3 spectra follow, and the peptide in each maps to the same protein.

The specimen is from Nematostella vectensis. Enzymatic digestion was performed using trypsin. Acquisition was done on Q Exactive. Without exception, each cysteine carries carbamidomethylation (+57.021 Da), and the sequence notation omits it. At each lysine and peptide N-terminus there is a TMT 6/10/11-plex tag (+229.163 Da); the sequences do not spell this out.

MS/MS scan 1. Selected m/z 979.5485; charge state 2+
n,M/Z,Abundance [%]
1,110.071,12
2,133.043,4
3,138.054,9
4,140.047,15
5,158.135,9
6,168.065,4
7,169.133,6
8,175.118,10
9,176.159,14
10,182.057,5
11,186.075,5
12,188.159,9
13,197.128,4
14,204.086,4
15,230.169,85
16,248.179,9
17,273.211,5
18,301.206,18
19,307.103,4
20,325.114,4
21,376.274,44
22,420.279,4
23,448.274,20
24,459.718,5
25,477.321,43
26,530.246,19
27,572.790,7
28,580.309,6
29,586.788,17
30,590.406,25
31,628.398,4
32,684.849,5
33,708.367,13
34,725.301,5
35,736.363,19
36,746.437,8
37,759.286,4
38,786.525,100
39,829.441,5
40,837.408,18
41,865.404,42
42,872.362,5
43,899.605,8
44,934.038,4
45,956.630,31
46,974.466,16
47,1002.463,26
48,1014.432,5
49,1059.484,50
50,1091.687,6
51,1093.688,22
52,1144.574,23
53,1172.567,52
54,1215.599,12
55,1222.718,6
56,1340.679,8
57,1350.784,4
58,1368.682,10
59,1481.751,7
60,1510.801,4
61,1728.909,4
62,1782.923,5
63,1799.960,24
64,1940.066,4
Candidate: AFCQEHGLPVITK (confidence 99%)
Interpreted peaks:
- immonium H, 110.071
- immonium C(cam), 133.043
- int. PV-CO, 169.133
- int. PV, 197.128
- intact tag, 230.169
- a1, 273.211
- b1, 301.206
- y1, 376.274
- a2, 420.279
- b2, 448.274
- y2, 477.321
- b7²⁺, 530.246
- a3, 580.309
- b8²⁺, 586.788
- y3, 590.406
- b10²⁺, 684.849
- a4, 708.367
- b4, 736.363
- y5, 786.525
- y12²⁺, 829.441
- a5, 837.408
- b5, 865.404
- y6, 899.605
- y7, 956.630
- a6, 974.466
- b6, 1002.463
- b7, 1059.484
- y8, 1093.688
- a8, 1144.574
- b8, 1172.567
- y10, 1350.784
- b10, 1368.682

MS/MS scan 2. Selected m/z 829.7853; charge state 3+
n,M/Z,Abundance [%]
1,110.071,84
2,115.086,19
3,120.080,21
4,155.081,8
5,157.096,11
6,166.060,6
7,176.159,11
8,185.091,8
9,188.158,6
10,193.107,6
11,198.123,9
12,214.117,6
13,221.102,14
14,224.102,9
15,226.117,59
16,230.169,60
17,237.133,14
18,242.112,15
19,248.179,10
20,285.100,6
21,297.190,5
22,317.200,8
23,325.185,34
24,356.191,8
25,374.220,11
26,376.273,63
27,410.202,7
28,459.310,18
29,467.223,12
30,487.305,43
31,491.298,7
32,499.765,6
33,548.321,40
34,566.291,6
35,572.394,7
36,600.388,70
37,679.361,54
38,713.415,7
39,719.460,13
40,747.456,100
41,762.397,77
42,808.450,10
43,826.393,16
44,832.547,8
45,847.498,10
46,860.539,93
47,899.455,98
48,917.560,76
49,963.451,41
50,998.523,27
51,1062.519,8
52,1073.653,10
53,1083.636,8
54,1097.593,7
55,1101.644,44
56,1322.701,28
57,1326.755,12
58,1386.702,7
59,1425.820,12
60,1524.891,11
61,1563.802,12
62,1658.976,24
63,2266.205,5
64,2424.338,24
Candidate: SGIIFIGPSPQVVHM[+15.9949]MGDK (confidence 98%)
Interpreted peaks:
- immonium H, 110.071
- immonium F, 120.080
- int. GP, 155.081
- int. PS-CO, 157.096
- int. PS, 185.091
- int. PQ-CO, 198.123
- int. GPS-H2O, 224.102
- int. PQ, 226.117
- intact tag, 230.169
- int. VH, 237.133
- int. GPS, 242.112
- int. HM[+15.9949], 285.100
- b1, 317.200
- int. PQV, 325.185
- b2, 374.220
- y1, 376.273
- int. PSPQ, 410.202
- a3, 459.310
- b3, 487.305
- y2, 491.298
- y3, 548.321
- a4, 572.394
- b4, 600.388
- y4, 679.361
- a5, 719.460
- b5, 747.456
- y5-CH4SO, 762.397
- precursor-CH4SO³⁺, 808.450
- y5, 826.393
- a6, 832.547
- b6, 860.539
- y6-CH4SO, 899.455
- b7, 917.560
- y6, 963.451
- y7-CH4SO, 998.523
- y7, 1062.519
- a9, 1073.653
- b9-H2O, 1083.636
- y8-CH4SO, 1097.593
- b9, 1101.644
- y10-CH4SO, 1322.701
- b11, 1326.755
- y10, 1386.702
- b12, 1425.820
- b13, 1524.891
- y13-CH4SO, 1563.802

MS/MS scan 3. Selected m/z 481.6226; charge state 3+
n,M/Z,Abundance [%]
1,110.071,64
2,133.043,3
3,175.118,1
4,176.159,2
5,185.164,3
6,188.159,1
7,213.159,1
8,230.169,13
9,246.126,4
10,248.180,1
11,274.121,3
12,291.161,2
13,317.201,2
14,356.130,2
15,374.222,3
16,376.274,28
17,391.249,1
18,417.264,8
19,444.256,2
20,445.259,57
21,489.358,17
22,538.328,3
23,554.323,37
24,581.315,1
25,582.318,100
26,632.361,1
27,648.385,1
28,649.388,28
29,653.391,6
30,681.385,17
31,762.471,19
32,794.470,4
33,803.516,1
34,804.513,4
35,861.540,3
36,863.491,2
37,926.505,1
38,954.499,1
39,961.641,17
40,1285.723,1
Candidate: SGAHVLCIK (confidence 99%)
Interpreted peaks:
- immonium H, 110.071
- immonium C(cam), 133.043
- int. VL-CO, 185.164
- int. VL, 213.159
- intact tag, 230.169
- int. LC-CO, 246.126
- int. LC, 274.121
- b1, 317.201
- b2, 374.222
- y1, 376.274
- a3, 417.264
- b3, 445.259
- y2, 489.358
- a4, 554.323
- b4, 582.318
- y3-NH3, 632.361
- y3, 649.388
- a5, 653.391
- b5, 681.385
- y4, 762.471
- b6, 794.470
- y5, 861.540
- a7, 926.505
- b7, 954.499

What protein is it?
Pyruvate carboxylase (NEMVEDRAFT_v1g159334, A7RIZ0).

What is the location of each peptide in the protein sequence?
SGIIFIGPSPQVVHMMGDK (94-112), AFCQEHGLPVITK (142-154), SGAHVLCIK (691-699).

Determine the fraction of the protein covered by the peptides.
Of the 1140 residues in the protein, the peptides cover 41, or 4%.